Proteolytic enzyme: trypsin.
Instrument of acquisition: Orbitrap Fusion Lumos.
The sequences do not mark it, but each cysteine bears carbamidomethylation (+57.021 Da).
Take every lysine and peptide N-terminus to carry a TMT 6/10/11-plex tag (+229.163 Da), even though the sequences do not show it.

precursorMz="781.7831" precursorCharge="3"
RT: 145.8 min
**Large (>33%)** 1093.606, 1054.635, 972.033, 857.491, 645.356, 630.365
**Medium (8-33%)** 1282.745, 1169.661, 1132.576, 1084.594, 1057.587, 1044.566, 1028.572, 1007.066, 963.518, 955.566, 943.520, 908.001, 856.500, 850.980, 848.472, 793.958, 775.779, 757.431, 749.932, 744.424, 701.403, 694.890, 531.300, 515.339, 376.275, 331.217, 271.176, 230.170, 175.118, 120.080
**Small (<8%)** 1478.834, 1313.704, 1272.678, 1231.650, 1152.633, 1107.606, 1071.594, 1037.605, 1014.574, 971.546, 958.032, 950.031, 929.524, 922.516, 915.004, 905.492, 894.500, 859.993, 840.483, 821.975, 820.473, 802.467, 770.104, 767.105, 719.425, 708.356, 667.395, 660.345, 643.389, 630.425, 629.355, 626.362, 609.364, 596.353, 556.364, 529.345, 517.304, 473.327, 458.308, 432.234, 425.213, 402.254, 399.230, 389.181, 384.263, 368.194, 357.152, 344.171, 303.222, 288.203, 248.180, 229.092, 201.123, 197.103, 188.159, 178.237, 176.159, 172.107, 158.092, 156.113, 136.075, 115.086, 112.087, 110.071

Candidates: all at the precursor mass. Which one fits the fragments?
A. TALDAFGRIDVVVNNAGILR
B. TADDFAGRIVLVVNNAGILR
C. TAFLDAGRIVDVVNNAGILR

The answer is A. Matches among the b and y ions: 33 for A, 20 for B and 25 for C.

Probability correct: 99%
Peak annotations: y16++ 857.491; b10++ 645.356; b4+ 630.365; y10+ 1054.635; b17++ 972.033; y1+ 175.118; b12++ 744.424; y9+ 955.566; b5+ 701.403; whole tag 230.170; y8+ 856.500; precursor-H2O+++ 775.779; y11+ 1169.661; b14++ 850.980; immonium F 120.080; b8-NH3+ 1044.566; y19++ 1007.066; y7+ 757.431; b8++ 531.300; y12+ 1282.745; b13++ 793.958; b15++ 908.001; b3+ 515.339; b6+ 848.472; b11++ 694.890; y2-NH3+ 271.176; b16++ 943.520; b17-NH3++ 963.518; b1+ 331.217; b18++ 1028.572; b2+ 402.254; y18++ 971.546; y1-NH3+ 158.092; b10-NH3+ 1272.678; y17++ 915.004; y5+ 529.345; immonium R-NH3 112.087; b7+ 905.492; y6+ 643.389; a6+ 820.473; y4+ 458.308; int. AFGR 432.234; y10-NH3+ 1037.605; a1+ 303.222; y2+ 288.203; y6-NH3+ 626.362; y11-NH3+ 1152.633; int. NNAG 357.152; y14-NH3+ 1478.834; y15++ 821.975; y3-NH3+ 384.263; int. NN 229.092